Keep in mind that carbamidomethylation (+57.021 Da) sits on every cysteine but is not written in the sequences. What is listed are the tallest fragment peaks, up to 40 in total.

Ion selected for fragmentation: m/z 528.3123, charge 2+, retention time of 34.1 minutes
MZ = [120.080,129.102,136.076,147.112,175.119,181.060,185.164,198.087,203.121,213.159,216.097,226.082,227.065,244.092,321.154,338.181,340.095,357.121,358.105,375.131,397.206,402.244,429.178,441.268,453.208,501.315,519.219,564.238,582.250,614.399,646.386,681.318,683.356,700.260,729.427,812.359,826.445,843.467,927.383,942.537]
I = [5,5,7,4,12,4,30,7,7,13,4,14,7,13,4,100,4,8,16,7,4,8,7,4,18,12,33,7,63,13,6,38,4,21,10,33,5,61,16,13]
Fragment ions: y1 +R 175.119, y3 +LN 402.244, y4 +V 501.315, y5 +L 614.399, y6 +D 729.427, y7 +N 843.467, y8 +V 942.537, b2 +IV 213.159, y7-NH3 826.445, a2 185.164, DLVL internal 441.268
Ranking:
1. IVNDLVLNR, probability 99%
Mass error: -3.3 ppm; Intensity explained: 28%; Backbone bonds with an ion: 7 of 8; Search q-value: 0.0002; Measured neutral mass: 1054.610 Da

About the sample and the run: The enzyme used for digestion was trypsin. Instrument = LTQ Orbitrap Elite; fragmentation = HCD.